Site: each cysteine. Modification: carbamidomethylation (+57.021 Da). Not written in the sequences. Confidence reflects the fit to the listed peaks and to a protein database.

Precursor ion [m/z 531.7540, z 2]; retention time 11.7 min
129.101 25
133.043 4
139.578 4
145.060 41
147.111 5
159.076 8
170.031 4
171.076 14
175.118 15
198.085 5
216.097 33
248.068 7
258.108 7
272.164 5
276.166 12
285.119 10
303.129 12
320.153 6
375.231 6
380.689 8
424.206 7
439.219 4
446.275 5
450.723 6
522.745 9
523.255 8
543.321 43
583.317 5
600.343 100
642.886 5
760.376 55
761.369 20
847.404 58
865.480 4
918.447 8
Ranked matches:
* SGASCGPAVTR [very high]
Modified residues: only the fixed ones
Elemental formula: C41H71N15O16S
Precursor error: +1.0 ppm
Explained intensity: 81%
Bond coverage: 9 of 10
Measured neutral mass: 1061.493 Da
Peaks accounted for: y1 = 175.12 | y2 = 276.17 | y3 = 375.23 | y4 = 446.28 | y5 = 543.32 | y5(2+) = 272.16 | y6 = 600.34 | y7 = 760.38 | y7(2+) = 380.69 | y8 = 847.40 | y8(2+) = 424.21 | y9 = 918.45 | b2 = 145.06 | b3 = 216.10 | b4 = 303.13 | y6-17 = 583.32 | y9-18(2+) = 450.72 | b3-18 = 198.09 | b4-18 = 285.12 | precursor-18(2+) = 522.75 | AS internal = 159.08 | SC internal = 248.07 | immonium C(cam) = 133.04

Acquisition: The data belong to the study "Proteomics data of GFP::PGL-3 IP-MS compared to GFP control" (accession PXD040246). organism=Caenorhabditis elegans. Recorded for this sample: material: embryos; treatment: heat stress (26 °C); extract: GFP-Trap immunoprecipitation. Proteolysis was carried out with trypsin. These are HCD spectra acquired on Orbitrap Exploris 480.